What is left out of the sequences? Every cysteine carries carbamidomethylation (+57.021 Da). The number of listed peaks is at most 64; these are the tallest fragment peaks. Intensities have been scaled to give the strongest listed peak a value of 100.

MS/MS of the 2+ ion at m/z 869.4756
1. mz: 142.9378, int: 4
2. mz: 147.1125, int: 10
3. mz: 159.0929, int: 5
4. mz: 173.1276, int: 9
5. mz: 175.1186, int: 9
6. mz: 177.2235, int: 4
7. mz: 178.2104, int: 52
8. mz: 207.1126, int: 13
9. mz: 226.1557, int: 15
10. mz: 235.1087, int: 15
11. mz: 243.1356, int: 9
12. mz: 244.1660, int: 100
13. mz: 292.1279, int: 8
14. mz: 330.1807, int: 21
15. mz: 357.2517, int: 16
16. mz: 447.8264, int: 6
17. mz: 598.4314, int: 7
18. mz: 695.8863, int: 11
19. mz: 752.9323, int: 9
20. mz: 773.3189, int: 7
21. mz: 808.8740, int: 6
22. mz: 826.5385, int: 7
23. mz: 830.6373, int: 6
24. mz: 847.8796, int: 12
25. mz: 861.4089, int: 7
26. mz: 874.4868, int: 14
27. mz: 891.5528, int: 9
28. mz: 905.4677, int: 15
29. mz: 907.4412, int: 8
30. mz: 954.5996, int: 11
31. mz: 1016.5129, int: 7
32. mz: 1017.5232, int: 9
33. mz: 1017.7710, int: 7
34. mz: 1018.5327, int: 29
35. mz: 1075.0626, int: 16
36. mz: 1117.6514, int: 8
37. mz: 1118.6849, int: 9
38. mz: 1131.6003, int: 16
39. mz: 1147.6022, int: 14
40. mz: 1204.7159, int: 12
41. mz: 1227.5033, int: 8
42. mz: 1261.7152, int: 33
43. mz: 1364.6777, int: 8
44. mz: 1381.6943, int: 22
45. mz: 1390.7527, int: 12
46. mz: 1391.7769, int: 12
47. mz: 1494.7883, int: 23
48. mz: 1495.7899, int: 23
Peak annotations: 147.11 = y1, 244.17 = y2, 357.25 = y3, 598.43 = y5, 826.54 = y7, 954.60 = y8, 1117.65 = y9, 1204.72 = y10, 1261.72 = y11, 1390.75 = y12, 695.89 = y12++, 235.11 = b2, 1381.69 = b12, 1494.79 = b13, 226.16 = y2-H2O, 330.18 = b3-H2O, 1364.68 = b12-NH3, 207.11 = a2, 243.14 = int(IE), 292.13 = int(YQ), 1495.79 = b13 13C
Suggested sequence: FSIEGSYQLDKILPK
Probability correct: 0.99
Close rivals: none in contention
Elemental formula: C81H128N18O24 | Monoisotopic mass: 1736.9349 Da | Precursor error: +1.0 ppm | Backbone bonds with an ion: 11 of 14 | Residues the ladder does not order: F1-S2, L9-D10, K11-I12

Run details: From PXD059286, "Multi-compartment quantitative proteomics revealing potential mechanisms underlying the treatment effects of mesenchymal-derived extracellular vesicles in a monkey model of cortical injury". Organism: Macaca mulatta. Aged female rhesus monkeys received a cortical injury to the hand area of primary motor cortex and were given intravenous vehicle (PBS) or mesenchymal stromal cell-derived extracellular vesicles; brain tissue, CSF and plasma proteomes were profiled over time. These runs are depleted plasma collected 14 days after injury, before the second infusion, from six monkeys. Sample conditions: material: depleted plasma; health: cortical injury of primary motor cortex; time: 14 days after injury (before second infusion). The protease used was trypsin. The mass spectrometer used was Orbitrap Fusion Lumos, with HCD as the fragmentation method.